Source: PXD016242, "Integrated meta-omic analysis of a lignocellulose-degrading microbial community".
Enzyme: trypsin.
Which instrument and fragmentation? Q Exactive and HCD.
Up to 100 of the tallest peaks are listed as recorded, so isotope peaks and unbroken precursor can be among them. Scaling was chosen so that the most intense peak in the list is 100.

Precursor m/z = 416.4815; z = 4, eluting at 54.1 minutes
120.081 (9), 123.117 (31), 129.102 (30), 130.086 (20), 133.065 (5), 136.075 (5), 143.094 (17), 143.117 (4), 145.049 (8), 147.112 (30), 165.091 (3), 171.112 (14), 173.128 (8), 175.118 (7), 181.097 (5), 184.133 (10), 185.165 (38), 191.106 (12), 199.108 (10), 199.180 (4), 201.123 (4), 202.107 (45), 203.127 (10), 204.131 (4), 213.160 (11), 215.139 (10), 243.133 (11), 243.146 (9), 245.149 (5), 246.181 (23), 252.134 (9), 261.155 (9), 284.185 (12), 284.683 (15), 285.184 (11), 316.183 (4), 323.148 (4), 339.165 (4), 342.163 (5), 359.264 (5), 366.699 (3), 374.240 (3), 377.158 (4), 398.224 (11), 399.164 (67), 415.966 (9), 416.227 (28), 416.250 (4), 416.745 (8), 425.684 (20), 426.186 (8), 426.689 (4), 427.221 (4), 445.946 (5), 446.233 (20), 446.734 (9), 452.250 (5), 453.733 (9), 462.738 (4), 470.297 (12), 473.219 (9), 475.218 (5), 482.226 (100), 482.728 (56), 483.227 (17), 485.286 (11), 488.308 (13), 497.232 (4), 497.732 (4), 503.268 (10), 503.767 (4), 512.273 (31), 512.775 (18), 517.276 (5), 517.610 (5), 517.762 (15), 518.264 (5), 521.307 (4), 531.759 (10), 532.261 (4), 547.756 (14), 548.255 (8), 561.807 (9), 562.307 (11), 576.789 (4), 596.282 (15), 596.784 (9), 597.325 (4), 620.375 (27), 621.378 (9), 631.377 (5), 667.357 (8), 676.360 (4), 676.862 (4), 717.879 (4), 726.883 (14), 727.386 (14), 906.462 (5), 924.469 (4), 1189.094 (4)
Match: LPTASAVVADVIEIVK and a potassium ion in place of a proton (+37.956 Da), position not fixed by the fragments [90%]
From protein: Homoserine dehydrogenase (Cthe_1376, A3DF79) | Precursor neutral mass: 1661.897 Da
Marked peaks: 512.273 -> y9(2+), 147.112 -> y1, 129.102 -> y1-H2O, 246.181 -> y2, 130.086 -> y1-NH3, 512.775 -> y9(2+) iso1, 726.883 -> y14(2+), 727.386 -> y14(2+) iso1, 488.308 -> y4, 470.297 -> y4-H2O, 562.307 -> y10(2+) iso1, 503.268 -> y9-H2O(2+), 561.807 -> y10(2+), 453.733 -> y8-H2O(2+), 667.357 -> y13-H2O(2+), 359.264 -> y3, 452.250 -> b5-H2O, 906.462 -> y8-H2O, 462.738 -> y8(2+), 427.221 -> y7(2+), 597.325 -> y11(2+), 503.767 -> y9-H2O(2+) iso1, 924.469 -> y8, 717.879 -> y14-H2O(2+), 676.360 -> y13(2+), 676.862 -> y13(2+) iso1